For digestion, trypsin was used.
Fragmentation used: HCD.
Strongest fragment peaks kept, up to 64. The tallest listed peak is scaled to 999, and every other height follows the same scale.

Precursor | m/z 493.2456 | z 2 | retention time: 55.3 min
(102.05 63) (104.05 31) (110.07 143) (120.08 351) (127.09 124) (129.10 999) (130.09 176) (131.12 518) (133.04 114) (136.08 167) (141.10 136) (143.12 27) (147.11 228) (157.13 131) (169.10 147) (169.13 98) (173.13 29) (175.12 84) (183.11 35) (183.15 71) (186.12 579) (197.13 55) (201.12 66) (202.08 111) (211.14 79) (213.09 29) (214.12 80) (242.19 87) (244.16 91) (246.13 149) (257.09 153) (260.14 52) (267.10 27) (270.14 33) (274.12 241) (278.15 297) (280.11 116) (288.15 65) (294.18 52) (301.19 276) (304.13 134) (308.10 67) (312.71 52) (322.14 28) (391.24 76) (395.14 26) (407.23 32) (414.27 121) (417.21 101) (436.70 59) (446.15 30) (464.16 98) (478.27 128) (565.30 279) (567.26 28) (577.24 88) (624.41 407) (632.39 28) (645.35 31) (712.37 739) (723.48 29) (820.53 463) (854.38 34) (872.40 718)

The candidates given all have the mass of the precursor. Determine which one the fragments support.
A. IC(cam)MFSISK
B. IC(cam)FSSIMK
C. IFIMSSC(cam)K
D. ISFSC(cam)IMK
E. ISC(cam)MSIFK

B, i.e. IC(cam)FSSIMK.

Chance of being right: 99%
Peak identities: y1 (147.11), y2 (278.15), y3 (391.24), y4 (478.27), y5 (565.30), y6 (712.37), y7 (872.40), y7++ (436.70), b2 (274.12), y1-H2O (129.10), y1-NH3 (130.09), y2-H2O (260.14), y7-H2O (854.38), b5-H2O (577.24), a2 (246.13), int. SSI-H2O (270.14), int. SSI (288.15), int. FSS-H2O (304.13), int. FSS (322.14), int. C(cam)FS (395.14), immonium M (104.05), immonium F (120.08), immonium C(cam) (133.04)